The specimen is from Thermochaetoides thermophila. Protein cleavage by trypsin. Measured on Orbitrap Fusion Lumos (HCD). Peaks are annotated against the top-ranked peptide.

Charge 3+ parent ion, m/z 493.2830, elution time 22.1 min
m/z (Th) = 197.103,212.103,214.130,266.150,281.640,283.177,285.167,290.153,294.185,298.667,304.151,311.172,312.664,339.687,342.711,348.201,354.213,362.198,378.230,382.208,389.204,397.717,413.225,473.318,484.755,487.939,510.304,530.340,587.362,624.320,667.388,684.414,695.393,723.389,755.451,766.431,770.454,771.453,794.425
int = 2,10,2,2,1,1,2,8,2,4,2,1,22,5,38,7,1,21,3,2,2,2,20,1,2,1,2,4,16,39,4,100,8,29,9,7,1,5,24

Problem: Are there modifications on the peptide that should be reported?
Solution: No, none.

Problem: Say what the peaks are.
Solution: 473.318: y4+; 530.340: y5+; 587.362: y6+; 294.185: y6++; 684.414: y7+; 342.711: y7++; 755.451: y8+; 378.230: y8++; 285.167: b2+; 413.225: b3+; 624.320: b5+; 312.664: b5++; 723.389: b6+; 362.198: b6++; 794.425: b7+; 397.717: b7++; 667.388: y7-NH3+; 304.151: b5-NH3++; 389.204: b7-NH3++; 695.393: a6+; 766.431: a7+; 212.103: int. PN; 311.172: int. PNV; 382.208: int. PNVA; 510.304: int. PGGGLK

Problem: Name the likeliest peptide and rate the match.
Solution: RQQPNVAPGGGLKR (confidence 99%)